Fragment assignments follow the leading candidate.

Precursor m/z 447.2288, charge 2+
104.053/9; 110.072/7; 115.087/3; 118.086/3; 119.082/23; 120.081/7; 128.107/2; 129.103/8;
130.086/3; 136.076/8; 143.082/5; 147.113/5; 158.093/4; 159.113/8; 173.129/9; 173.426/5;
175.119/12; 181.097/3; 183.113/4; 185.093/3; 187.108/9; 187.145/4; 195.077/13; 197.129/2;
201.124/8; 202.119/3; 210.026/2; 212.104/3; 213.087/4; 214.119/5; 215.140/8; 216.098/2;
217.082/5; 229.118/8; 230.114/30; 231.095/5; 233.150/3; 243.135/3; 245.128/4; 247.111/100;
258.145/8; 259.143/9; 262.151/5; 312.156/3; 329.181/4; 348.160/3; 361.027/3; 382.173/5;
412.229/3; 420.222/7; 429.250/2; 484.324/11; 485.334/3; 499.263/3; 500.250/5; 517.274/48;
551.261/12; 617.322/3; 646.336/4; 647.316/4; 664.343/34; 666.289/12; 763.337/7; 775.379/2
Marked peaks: y1 (175.119); y2 (262.151); y4 (420.222); y5 (517.274); y5^2 (259.143); y6 (664.343); b2 (230.114); y1-NH3 (158.093); y2-NH3 (245.128); y5-H2O (499.263); y5-NH3 (500.250); y6-H2O (646.336); y6-NH3 (647.316); y7-NH3 (775.379); b2-H2O (212.104); b2-NH3 (213.087); a2 (202.119); imm. F (120.081)
Ranking:
1) TQFPSASR (confidence 99%)
Molecular formula: C38H60N12O13 | Error: +3.1 ppm | Observed mass: 892.443 Da | Order taken from the database: T1-Q2, S5-A6

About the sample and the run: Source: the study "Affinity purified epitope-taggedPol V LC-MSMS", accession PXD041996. Taxon: Arabidopsis thaliana. Proteolysis was carried out with trypsin. Instrument = Q Exactive; fragmentation = HCD.